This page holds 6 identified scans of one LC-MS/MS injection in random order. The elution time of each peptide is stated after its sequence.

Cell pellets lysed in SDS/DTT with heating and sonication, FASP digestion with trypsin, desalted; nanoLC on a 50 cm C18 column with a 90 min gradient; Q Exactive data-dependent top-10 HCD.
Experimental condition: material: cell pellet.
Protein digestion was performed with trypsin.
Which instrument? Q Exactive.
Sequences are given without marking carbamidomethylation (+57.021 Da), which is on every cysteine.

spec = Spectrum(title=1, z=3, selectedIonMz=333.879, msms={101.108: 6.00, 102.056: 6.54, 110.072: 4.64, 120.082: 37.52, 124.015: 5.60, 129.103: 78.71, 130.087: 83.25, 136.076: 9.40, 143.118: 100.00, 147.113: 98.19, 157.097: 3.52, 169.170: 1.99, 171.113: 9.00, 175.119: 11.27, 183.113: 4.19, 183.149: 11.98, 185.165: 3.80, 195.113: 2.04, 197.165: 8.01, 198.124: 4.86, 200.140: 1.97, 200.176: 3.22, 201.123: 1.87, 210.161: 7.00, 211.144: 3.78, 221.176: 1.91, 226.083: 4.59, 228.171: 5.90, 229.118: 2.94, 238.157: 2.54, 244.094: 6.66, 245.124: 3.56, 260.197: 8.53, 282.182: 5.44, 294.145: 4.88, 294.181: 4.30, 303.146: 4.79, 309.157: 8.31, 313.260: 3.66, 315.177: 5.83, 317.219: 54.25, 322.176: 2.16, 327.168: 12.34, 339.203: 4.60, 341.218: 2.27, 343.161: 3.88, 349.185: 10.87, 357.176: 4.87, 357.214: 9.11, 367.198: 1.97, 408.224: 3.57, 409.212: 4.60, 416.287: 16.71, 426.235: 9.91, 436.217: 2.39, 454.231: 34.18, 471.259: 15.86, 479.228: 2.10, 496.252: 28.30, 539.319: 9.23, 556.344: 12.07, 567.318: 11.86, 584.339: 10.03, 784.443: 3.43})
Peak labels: 147.11 = y1 | 260.20 = y2 | 317.22 = y3 | 416.29 = y4 | 228.17 = b2 | 357.21 = b3 | 471.26 = b4 | 584.34 = b5 | 129.10 = y1-H2O | 130.09 = y1-NH3 | 210.16 = b2-H2O | 211.14 = b2-NH3 | 339.20 = b3-H2O | 454.23 = b4-NH3 | 567.32 = b5-NH3 | 101.11 = a1 | 200.18 = a2 | 556.34 = a5 | 143.12 = internal-GI-CO | 157.10 = internal-VG | 171.11 = internal-GI | 201.12 = internal-VE-CO | 226.08 = internal-EN-H2O | 229.12 = internal-VE | 244.09 = internal-EN | 343.16 = internal-VEN | 357.18 = internal-ENL | 102.06 = immonium E
Suggested sequence: KVENLVGIK
Certainty: almost certain
RT (min): 30.3

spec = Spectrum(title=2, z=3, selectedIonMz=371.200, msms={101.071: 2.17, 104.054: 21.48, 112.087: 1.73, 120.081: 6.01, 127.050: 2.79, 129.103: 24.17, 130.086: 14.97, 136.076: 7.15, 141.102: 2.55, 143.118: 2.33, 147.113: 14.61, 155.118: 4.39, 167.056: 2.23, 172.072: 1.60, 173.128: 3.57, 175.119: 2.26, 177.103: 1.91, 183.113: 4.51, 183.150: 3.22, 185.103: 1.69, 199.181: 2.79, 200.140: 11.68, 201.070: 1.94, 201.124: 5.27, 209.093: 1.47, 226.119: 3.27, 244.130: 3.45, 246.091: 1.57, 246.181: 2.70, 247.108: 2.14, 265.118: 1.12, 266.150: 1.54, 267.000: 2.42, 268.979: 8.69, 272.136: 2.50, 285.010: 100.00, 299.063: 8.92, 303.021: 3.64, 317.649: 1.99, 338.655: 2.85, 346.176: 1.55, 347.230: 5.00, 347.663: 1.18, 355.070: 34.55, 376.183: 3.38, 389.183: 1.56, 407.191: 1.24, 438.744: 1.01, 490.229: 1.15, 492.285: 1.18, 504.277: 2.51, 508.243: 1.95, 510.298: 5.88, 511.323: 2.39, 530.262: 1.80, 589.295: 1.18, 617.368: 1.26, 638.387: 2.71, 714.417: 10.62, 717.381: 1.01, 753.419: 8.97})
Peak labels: 147.11 = y1 | 246.18 = y2 | 347.23 = y3 | 510.30 = y4 | 638.39 = y5 | 753.42 = y6 | 246.09 = b2 | 129.10 = y1-H2O | 130.09 = y1-NH3 | 492.29 = y4-H2O | 407.19 = internal-DKY | 508.24 = internal-DKYT | 104.05 = immonium M | 136.08 = immonium Y
Suggested sequence: MNIDKYTVK
Certainty: almost certain
Looks chimeric with: LLGNPLKNDK, charge 3, m/z 371.22; its peaks: 376.18 = y3 | 504.28 = y4 | 617.37 = y5 | 714.42 = y6
RT (min): 31.0

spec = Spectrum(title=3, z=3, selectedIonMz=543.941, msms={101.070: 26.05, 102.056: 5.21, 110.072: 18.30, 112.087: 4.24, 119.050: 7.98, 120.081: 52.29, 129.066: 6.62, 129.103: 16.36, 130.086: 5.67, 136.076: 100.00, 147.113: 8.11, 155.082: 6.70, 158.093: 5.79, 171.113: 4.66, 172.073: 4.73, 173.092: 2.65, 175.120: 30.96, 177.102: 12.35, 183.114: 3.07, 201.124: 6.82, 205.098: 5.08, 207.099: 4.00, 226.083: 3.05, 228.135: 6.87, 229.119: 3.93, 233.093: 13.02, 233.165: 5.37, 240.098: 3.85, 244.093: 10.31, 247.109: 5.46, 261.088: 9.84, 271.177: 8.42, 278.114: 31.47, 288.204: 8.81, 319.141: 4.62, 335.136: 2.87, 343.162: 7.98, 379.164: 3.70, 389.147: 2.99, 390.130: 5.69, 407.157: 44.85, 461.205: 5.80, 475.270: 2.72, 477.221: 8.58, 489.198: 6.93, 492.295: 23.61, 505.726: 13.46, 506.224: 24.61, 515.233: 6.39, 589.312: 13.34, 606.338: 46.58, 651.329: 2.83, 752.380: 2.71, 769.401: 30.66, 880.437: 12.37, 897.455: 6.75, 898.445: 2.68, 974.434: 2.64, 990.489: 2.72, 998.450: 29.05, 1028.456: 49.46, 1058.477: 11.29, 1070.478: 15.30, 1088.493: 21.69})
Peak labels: 175.12 = y1 | 288.20 = y2 | 492.30 = y4 | 606.34 = y5 | 769.40 = y6 | 897.46 = y7 | 278.11 = b2 | 407.16 = b3 | 506.22 = b4 | 158.09 = y1-NH3 | 271.18 = y2-NH3 | 475.27 = y4-NH3 | 589.31 = y5-NH3 | 752.38 = y6-NH3 | 880.44 = y7-NH3 | 261.09 = b2-NH3 | 389.15 = b3-H2O | 390.13 = b3-NH3 | 489.20 = b4-NH3 | 379.16 = a3 | 172.07 = internal-NG | 177.10 = internal-GF-CO | 201.12 = internal-EV-CO | 205.10 = internal-GF | 226.08 = internal-NE-H2O | 228.14 = internal-VQ | 229.12 = internal-EV | 244.09 = internal-NE | 319.14 = internal-NGF | 335.14 = internal-YNG | 343.16 = internal-NEV | 101.07 = immonium Q | 102.06 = immonium E | 112.09 = immonium R-NH3 | 120.08 = immonium F | 136.08 = immonium Y
Suggested sequence: YNEVVQQYNGFIR
Certainty: almost certain
RT (min): 51.2

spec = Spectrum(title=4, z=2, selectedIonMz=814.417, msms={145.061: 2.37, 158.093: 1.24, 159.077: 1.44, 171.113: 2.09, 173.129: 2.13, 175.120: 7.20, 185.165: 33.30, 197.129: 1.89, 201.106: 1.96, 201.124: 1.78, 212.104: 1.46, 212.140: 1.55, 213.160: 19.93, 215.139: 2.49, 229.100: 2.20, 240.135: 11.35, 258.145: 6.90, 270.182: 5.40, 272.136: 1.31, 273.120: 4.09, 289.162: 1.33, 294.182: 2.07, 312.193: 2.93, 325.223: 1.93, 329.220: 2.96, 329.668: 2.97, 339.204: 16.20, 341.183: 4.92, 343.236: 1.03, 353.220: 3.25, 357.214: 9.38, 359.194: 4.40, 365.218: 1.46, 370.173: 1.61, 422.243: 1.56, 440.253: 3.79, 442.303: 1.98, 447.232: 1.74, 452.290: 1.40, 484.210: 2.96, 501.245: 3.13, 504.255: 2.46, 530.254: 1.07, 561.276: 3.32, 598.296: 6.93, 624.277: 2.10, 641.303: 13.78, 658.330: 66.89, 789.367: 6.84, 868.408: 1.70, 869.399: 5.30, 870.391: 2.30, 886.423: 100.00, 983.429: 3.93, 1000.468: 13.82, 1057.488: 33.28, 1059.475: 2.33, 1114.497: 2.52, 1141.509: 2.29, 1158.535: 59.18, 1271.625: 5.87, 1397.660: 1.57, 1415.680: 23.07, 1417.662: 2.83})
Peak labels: 175.12 = y1 | 289.16 = y2 | 447.23 = y4 | 504.26 = y5 | 561.28 = y6 | 658.33 = y7 | 789.37 = y8 | 886.42 = y9 | 1000.47 = y10 | 1057.49 = y11 | 1158.54 = y12 | 1271.63 = y13 | 1415.68 = y15 | 213.16 = b2 | 270.18 = b3 | 357.21 = b4 | 158.09 = y1-NH3 | 272.14 = y2-NH3 | 641.30 = y7-NH3 | 868.41 = y9-H2O | 869.40 = y9-NH3 | 1141.51 = y12-NH3 | 1397.66 = y15-H2O | 339.20 = b4-H2O | 452.29 = b5-H2O | 185.17 = a2 | 329.22 = a4 | 145.06 = internal-GS | 159.08 = internal-TG | 171.11 = internal-IG | 173.13 = internal-SI-CO | 197.13 = internal-IT-H2O | 201.11 = internal-PM-CO | 201.12 = internal-SI | 212.10 = internal-NP | 215.14 = internal-IT | 229.10 = internal-PM | 240.14 = internal-IGS-H2O | 258.15 = internal-IGS | 273.12 = internal-TGN | 359.19 = internal-GSIT | 370.17 = internal-TGNP
Suggested sequence: VIGSITGNPMPGGSANR
Certainty: almost certain
RT (min): 41.1

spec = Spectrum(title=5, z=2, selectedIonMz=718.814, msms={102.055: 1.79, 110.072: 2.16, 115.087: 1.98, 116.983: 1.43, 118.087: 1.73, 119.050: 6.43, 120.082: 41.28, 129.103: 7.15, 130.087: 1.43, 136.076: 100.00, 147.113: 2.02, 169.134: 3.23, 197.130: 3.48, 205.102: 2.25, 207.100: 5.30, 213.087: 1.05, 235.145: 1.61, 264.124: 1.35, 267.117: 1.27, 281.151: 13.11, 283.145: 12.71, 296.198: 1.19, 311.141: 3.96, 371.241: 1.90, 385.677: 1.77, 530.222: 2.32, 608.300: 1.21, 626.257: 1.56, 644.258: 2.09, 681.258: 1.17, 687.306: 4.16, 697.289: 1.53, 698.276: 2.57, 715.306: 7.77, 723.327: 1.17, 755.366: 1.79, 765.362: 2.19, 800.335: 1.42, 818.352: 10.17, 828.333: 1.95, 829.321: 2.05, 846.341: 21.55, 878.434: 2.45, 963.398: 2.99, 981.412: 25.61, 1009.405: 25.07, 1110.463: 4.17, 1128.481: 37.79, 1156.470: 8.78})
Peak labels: 118.09 = y1 | 281.15 = y2 | 530.22 = b4 | 644.26 = b5 | 715.31 = b6 | 846.34 = b7 | 1009.41 = b8 | 1156.47 = b9 | 626.26 = b5-H2O | 697.29 = b6-H2O | 698.28 = b6-NH3 | 828.33 = b7-H2O | 829.32 = b7-NH3 | 102.06 = a1 | 687.31 = a6 | 818.35 = a7 | 981.41 = a8 | 1128.48 = a9 | 283.15 = internal-YF-CO | 311.14 = internal-YF | 120.08 = immonium F | 136.08 = immonium Y
Suggested sequence: EEDRNAMYFYV
Certainty: almost certain
RT (min): 59.8

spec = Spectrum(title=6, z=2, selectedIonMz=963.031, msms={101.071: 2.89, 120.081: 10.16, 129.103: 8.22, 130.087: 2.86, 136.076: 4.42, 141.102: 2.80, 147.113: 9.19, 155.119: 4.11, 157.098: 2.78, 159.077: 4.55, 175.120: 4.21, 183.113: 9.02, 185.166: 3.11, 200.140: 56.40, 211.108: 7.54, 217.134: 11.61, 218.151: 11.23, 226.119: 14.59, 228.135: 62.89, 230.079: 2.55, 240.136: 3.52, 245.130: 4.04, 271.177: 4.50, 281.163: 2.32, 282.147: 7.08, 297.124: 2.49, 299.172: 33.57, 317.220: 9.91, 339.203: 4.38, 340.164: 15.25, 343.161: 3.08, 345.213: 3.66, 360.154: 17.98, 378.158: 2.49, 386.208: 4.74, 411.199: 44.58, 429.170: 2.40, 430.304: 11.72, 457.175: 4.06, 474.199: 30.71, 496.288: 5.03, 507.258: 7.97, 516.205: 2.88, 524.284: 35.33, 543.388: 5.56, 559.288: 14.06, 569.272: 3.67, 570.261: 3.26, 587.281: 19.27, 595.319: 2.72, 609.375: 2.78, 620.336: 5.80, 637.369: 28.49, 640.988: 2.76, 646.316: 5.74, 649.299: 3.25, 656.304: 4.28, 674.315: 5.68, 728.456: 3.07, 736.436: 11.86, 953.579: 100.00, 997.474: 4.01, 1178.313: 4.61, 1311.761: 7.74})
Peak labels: 147.11 = y1 | 218.15 = y2 | 317.22 = y3 | 430.30 = y4 | 543.39 = y5 | 953.58 = y9 | 228.14 = b2 | 299.17 = b3 | 386.21 = b4 | 129.10 = y1-H2O | 130.09 = y1-NH3 | 211.11 = b2-NH3 | 281.16 = b3-H2O | 282.15 = b3-NH3 | 200.14 = a2 | 271.18 = a3 | 159.08 = internal-AS | 217.13 = internal-PF-CO | 226.12 = internal-PQ | 230.08 = internal-DN | 245.13 = internal-PF | 339.20 = internal-IPQ | 340.16 = internal-PQN | 343.16 = internal-DNI | 360.15 = internal-PFD | 411.20 = internal-PQNA | 474.20 = internal-PFDN | 524.28 = internal-PQNAI | 587.28 = internal-PFDNI | 637.37 = internal-PQNAII | 101.07 = immonium Q | 120.08 = immonium F
Suggested sequence: NLASPFDNIPQNAIIVAK
Certainty: almost certain
RT (min): 64.7